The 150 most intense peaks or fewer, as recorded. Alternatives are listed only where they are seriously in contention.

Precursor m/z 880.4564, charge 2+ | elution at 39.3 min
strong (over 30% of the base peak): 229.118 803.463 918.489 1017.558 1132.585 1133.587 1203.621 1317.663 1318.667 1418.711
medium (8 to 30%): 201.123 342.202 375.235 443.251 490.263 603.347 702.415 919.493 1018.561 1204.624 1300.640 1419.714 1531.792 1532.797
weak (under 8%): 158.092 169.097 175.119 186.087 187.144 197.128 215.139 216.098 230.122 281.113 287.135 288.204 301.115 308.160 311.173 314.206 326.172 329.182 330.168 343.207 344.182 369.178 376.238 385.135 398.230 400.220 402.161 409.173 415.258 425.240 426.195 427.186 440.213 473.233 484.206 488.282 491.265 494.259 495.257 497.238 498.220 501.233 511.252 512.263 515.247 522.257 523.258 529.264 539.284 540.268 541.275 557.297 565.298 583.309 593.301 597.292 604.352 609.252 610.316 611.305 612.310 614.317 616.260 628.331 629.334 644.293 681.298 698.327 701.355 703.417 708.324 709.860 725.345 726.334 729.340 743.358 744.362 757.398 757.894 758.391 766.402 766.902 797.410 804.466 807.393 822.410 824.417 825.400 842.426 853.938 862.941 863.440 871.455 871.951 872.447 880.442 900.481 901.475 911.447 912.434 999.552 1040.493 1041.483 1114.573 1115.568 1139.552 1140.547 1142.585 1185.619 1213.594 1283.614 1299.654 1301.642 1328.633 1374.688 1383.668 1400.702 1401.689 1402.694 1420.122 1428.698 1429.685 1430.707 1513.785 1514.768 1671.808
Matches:
  VELTNADVDTVIDSIR, 0.99
Mods: none
Calculated mass: 1758.9000 Da
Precursor error: -1.0 ppm
Bonds covered: 14 of 15
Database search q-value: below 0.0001
Protein: Trigger factor (tig, A0A0D8FY46)
Location: 132-147
Taxon: Ferrimicrobium acidiphilum
Neutral mass: 1758.898 Da
Fragment matches:
y1 +R 175.119
y2 +I 288.204
y3 +S 375.235
y4 +D 490.263
y5 +I 603.347
y6 +V 702.415
y7 +T 803.463
y8 +D 918.489
y9 +V 1017.558
y10 +D 1132.585
y11 +A 1203.621
y12 +N 1317.663
y13 +T 1418.711
y13++ 709.860
y14 +L 1531.792
y14++ 766.402
b2 +VE 229.118
b3 +L 342.202
b4 +T 443.251
b5 +N 557.297
b6 +A 628.331
b7 +D 743.358
b8 +V 842.426
y1-NH3 158.092
y4-NH3 473.233
y8-H2O 900.481
y9-H2O 999.552
y10-H2O 1114.573
y11-H2O 1185.619
y12-H2O 1299.654
y12-NH3 1300.640
y13-H2O 1400.702
y13-NH3 1401.689
y14-H2O 1513.785
y14-NH3 1514.768
y14-H2O++ 757.398
y14-NH3++ 757.894
y15-NH3++ 822.410
b4-H2O 425.240
b5-H2O 539.284
b5-NH3 540.268
b6-H2O 610.316
b6-NH3 611.305
b7-H2O 725.345
b7-NH3 726.334
b8-H2O 824.417
b8-NH3 825.400
b10-H2O 1040.493
b10-NH3 1041.483
b11-H2O 1139.552
b11-NH3 1140.547
a2 201.123
a3 314.206
a4 415.258
p-H2O++ 871.455
p-NH3++ 871.951
int(NA) 186.087
int(LT-CO) 187.144
int(LT-H2O) 197.128
int(LT) 215.139
int(TN) 216.098
int(TNA) 287.135
int(NAD) 301.115
int(LTN-H2O) 311.173
int(ELT-H2O) 326.172
int(LTN) 329.182
int(ELT) 344.182
int(LTNA) 400.220
int(TNAD) 402.161
b2 isotope 230.122
b3 isotope 343.207
y3 isotope 376.238
y4 isotope 491.265
b5-NH3 isotope 541.275
y5 isotope 604.352
b6-NH3 isotope 612.310
b6 isotope 629.334
y6 isotope 703.417
b7 isotope 744.362
y14-NH3++ isotope 758.391
y14++ isotope 766.902
y7 isotope 804.466
p-NH3++ isotope 872.447
y8 isotope 919.493
y9 isotope 1018.561
y10-H2O isotope 1115.568
y10 isotope 1133.587
y11 isotope 1204.624
y12-NH3 isotope 1301.642
y12 isotope 1318.667
y13-NH3 isotope 1402.694
y13 isotope 1419.714
y14 isotope 1532.797

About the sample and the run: Sample origin: Ferrimicrobium acidiphilum DSM 19497. Sample conditions: strain: DSM 19497; material: cells. Enzyme used for proteolysis: trypsin. Instrument used: Orbitrap Fusion. Fragmentation used: HCD.